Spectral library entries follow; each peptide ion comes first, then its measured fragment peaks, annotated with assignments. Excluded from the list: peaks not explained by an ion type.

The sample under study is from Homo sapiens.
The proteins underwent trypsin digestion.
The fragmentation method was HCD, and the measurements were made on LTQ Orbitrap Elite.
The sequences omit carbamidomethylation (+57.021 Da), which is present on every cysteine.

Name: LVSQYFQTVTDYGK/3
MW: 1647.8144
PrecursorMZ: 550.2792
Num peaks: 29
120.081 999 imm(F)
129.102 266 y1-H2O
130.086 60 y1-NH3
136.075 579 imm(Y)
147.112 179 y1
173.127 216 int. TV-CO
185.165 888 a2
186.124 80 y2-H2O
187.107 69 y2-NH3
198.087 67 int. SQ-H2O
199.070 63 int. TD-H2O
201.124 78 int. TV
204.134 370 y2
213.159 312 b2
216.097 670 int. SQ
217.079 101 int. TD
315.167 63 int. VSQ
367.197 546 y3
379.159 245 int. SQY
410.235 72 b4-H2O
428.247 103 b4
447.222 59 y8-H2O++
482.224 223 y4
583.270 829 y5
591.311 184 b5
783.381 421 y7
893.433 113 y8-H2O
894.418 155 y8-NH3
1203.571 79 y10-H2O
Conf.: 99%

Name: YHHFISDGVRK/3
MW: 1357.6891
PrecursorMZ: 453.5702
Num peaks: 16
120.081 588 imm(F)
129.102 647 y1-H2O
130.086 450 y1-NH3
136.076 420 imm(Y)
147.112 801 y1
230.155 140 y4++
301.130 308 b2
420.174 149 b3-H2O
438.189 406 b3
459.301 487 y4
574.328 241 y5
585.255 151 b4
589.318 999 y10-H2O++
661.363 649 y6
774.440 185 y7
921.514 169 y8
Conf.: 99%